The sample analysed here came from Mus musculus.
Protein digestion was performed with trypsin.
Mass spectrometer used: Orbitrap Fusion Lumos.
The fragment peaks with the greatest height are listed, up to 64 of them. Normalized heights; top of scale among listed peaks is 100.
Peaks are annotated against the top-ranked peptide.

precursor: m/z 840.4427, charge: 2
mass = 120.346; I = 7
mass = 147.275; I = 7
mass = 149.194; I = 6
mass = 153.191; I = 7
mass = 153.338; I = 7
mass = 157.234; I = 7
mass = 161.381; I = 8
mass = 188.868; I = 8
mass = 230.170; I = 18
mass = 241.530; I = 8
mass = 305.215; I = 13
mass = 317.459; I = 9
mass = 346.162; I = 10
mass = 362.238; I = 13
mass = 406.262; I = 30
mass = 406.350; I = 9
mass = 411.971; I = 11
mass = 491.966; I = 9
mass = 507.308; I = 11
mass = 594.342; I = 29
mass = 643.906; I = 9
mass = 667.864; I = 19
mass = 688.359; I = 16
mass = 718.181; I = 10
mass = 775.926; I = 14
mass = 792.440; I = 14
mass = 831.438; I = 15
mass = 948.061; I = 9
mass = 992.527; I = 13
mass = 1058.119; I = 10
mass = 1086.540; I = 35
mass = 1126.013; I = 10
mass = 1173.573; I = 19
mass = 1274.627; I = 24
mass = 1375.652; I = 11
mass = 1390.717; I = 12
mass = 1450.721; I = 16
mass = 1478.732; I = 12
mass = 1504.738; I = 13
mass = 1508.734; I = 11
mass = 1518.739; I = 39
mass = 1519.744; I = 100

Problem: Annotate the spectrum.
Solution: y10 (1086.54) | b1 (406.26) | b3 (594.34) | y12 (1274.63) | y11 (1173.57) | b10²⁺ (667.86) | y6 (688.36) | precursor-H2O²⁺ (831.44) | b5 (792.44) | b7 (992.53) | tag ion (305.22) | b2 (507.31) | y3 (346.16)

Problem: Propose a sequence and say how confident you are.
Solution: [+304.2071]-TTSPTAESVRPTE
Probability correct: 0.99
Alternative assignments: nothing close

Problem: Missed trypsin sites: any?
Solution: Missed sites: 0.

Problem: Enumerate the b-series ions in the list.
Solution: b1, b2, b3, b5, b7 and b10.